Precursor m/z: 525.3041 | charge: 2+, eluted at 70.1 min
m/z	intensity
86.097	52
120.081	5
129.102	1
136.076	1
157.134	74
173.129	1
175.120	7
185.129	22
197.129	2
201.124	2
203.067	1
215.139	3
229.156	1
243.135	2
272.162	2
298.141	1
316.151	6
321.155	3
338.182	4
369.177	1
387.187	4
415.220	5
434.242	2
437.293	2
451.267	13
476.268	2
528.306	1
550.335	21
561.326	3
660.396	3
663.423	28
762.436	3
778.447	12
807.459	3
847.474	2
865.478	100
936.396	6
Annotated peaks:
y(1): 175.120
y(2): 338.182
y(3): 451.267
y(4): 550.335
y(5): 663.423
y(6): 778.447
y(7): 865.478
b(2): 185.129
b(3): 272.162
b(4): 387.187
y(2)-NH3: 321.155
y(3)-NH3: 434.242
y(7)-H2O: 847.474
b(4)-H2O: 369.177
a(2): 157.134
int IS-CO: 173.129
int IS: 201.124
int SD: 203.067
int ISD-H2O: 298.141
int ISD: 316.151
int SDLV: 415.220
immonium L/I: 86.097
immonium Y: 136.076
Ranking:
* AISDLVIYR - near certain, 99%
Modified residues: none; Precursor mass error: +1.9 ppm; Share of listed intensity explained: 91%; Bonds covered: 7 of 8; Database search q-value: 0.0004; Order taken from the database: A1-I2

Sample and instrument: Species sampled: Homo sapiens. Sample details: extract: MHC class I immunoprecipitated peptides. The peptides under study were measured in the absence of a protease digestion step. Mass spectrometer: orbitrap.